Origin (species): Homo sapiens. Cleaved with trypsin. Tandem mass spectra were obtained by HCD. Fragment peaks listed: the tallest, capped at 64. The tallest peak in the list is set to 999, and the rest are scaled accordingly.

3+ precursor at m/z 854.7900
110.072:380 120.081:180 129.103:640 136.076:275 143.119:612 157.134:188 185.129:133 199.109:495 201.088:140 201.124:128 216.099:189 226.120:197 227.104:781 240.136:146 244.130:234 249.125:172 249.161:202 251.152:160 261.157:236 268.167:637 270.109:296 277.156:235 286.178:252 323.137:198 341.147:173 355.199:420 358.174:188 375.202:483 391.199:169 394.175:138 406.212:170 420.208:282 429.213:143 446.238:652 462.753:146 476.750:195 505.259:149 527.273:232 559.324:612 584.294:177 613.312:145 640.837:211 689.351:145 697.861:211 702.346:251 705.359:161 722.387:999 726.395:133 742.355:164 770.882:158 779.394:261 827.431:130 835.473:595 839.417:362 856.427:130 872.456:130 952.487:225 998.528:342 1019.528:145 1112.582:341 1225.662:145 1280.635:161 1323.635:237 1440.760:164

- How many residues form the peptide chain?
  22 residues.

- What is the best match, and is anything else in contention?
  GLPEKAFEHLTNLNYLYLANNK
Chance of being right: 0.99

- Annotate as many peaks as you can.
  110.072 = Imm-H; 120.081 = Imm-F; 129.103 = y1-H2O; 136.076 = Imm-Y; 143.119 = a2; 157.134 = int. LA-CO; 185.129 = int. LA; 199.109 = int. PE-CO; 216.099 = int. TN; 227.104 = int. PE; 244.130 = y2-NH3; 249.161 = int. YL-CO; 251.152 = int. HL; 261.157 = y2; 268.167 = b3; 277.156 = int. YL; 355.199 = int. PEK; 358.174 = y3-NH3; 375.202 = y3; 391.199 = int. LNY; 429.213 = y4-NH3; 446.238 = y4; 505.259 = b9^2; 559.324 = y5; 702.346 = int. PEKAFE; 705.359 = y6-NH3; 722.387 = y6; 835.473 = y7; 872.456 = b8; 998.528 = y8; 1019.528 = y17^2; 1112.582 = y9; 1225.662 = y10; 1440.760 = y12